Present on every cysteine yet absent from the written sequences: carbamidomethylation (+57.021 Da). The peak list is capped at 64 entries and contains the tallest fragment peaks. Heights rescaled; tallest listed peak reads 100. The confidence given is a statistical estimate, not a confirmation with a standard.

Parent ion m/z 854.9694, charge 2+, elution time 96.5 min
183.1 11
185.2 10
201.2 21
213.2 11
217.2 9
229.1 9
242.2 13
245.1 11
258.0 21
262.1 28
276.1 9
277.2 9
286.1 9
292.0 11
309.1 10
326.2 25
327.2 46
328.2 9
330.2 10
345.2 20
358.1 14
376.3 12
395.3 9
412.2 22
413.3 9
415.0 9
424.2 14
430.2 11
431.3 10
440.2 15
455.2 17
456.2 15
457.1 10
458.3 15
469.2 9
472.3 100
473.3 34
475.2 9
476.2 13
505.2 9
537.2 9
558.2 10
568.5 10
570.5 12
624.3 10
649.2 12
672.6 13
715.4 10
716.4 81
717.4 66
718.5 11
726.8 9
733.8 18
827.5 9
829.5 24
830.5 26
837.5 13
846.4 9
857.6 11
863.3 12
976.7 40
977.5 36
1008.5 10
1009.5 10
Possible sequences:
  SGISLQFFLPFPIDK (confidence 99%)
Modifications: none
Chemical formula: C84H125N17O21
Mass error: +0.4 ppm
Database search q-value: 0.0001
Protein: X-ray repair cross-complementing protein 5 (Xrcc5, P27641)
Protein's organism: Mus musculus
Neutral mass: 1707.924 Da
Assignments:
mz,ion
245.1,y(2)-NH3
258.0,b(3)
262.1,y(2)
327.2,b(4)-H2O
345.2,b(4)
430.2,a(5)
440.2,b(5)-H2O
458.3,b(5)
472.3,y(4)
473.3,y(4) isotope
715.4,b(7)-H2O
716.4,y(6)
829.5,y(7)
976.7,y(8)

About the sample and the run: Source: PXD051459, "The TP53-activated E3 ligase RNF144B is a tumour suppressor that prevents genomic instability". The sample was prepared from Mus musculus. Recorded for this sample: material: oncogene-expressing (E1A, HRas G12V) mouse embryonic fibroblasts; genotype: Rnf144b knockdown (shRNA); medium: DMEM with 10% FBS. Peptides were produced with trypsin as the protease. Fragmentation was carried out by HCD, with Orbitrap Eclipse as the instrument. The fragment scans are low resolution (about ±0.5 m/z).